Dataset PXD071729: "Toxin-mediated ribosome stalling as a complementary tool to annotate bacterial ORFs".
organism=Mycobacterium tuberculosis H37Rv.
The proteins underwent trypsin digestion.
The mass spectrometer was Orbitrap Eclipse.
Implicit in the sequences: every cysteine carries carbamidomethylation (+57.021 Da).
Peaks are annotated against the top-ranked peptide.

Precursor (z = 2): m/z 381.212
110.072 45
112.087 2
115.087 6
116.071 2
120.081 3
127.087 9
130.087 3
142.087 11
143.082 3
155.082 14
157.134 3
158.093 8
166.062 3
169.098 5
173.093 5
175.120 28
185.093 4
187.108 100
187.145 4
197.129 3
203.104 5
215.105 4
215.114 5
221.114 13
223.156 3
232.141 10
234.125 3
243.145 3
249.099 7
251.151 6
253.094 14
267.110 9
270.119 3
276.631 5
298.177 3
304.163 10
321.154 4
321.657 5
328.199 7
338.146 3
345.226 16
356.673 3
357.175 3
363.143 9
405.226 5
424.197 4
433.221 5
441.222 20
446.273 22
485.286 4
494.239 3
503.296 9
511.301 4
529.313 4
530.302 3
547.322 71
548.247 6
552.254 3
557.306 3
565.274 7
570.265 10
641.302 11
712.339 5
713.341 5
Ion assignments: 175.120 y1 +R, 232.141 y2 +G, 345.226 y3 +L, 446.273 y4 +T, 547.322 y5 +T, 215.105 b2 +DV, 158.093 y1-NH3, 215.114 y2-NH3, 328.199 y3-NH3, 529.313 y5-H2O, 187.108 a2, 185.093 internal-TT-H2O, 203.104 internal-TT, 112.087 immonium R-NH3
Sequences that fit: {"DVTTLGR": "99%"}
Modified residues: none
Chemical formula: C31H56N10O12
Explained intensity: 46%
From protein: Aspartokinase (ask, P9WPX3)
Protein positions: 145-151
Taxon: Mycobacterium tuberculosis
Measured neutral mass: 760.409 Da
Likely interfering peptide: EALHDQLAAEHER [z=4] - 304.163 y2, 441.222 y3, 570.265 y4, 641.302 y5, 712.339 y6